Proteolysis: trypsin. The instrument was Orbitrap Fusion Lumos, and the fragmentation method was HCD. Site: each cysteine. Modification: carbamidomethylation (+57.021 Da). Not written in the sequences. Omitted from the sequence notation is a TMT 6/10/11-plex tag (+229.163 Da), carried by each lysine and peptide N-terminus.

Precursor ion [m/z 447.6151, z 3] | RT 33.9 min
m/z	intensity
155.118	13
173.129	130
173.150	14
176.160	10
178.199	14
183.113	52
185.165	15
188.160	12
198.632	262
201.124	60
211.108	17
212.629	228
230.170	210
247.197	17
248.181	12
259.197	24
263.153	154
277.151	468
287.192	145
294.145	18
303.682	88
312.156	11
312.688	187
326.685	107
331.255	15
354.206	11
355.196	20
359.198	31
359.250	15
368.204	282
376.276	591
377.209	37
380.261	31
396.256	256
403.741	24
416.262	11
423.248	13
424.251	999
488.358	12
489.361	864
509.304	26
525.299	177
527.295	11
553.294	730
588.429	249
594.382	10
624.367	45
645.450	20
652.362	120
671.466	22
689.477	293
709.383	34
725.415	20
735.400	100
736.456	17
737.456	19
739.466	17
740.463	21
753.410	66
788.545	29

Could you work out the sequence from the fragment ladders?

Charge 3+ and m/z 447.6151 put the neutral mass of the precursor at 1339.823 Da.

y ions, from the C-terminus, starting at water plus a proton (19.018):
y1 376.276: +357.258 = K(+229.16)
y2 489.361: +113.085 = L/I
y3 588.429: +99.068 = V
y4 689.477: +101.048 = T
y5 788.545: +99.068 = V
The gap from the last y ion to the whole peptide (MH+) is 552.29, which corresponds to a gap that fits H + W, after taking off the terminal +229.16 (order open)

With a proton (1.007) as the starting point, the b ladder from the N-terminus reads:
b1 287.192: +286.185 = G with the terminal +229.16
b2 424.251: +137.059 = H
b3 553.294: +129.043 = E
b4 652.362: +99.068 = V
b5 753.410: +101.048 = T
Subtract the last b ion from the whole peptide (MH+, less water): 569.41 = a stretch that the mass alone does not identify

The assignment is GHEVTVLK, and calculation gives its mass as 1339.823 Da. The masses do not tell L from I, so that choice is not read from the ladders.

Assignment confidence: high, 99%
Annotation: 173.13 = VT-CO internal, 183.11 = VT-H2O internal, 201.12 = VT internal, 212.63 = b2^2+, 230.17 = whole tag, 259.20 = a1, 277.15 = b3^2+, 287.19 = b1, 326.69 = b4^2+, 359.25 = y1-NH3, 368.20 = b5-H2O^2+, 376.28 = y1, 377.21 = b5^2+, 396.26 = a2, 424.25 = b2, 489.36 = y2, 525.30 = a3, 553.29 = b3, 588.43 = y3, 624.37 = a4, 652.36 = b4, 671.47 = y4-H2O, 689.48 = y4, 725.42 = a5, 735.40 = b5-H2O, 753.41 = b5, 788.55 = y5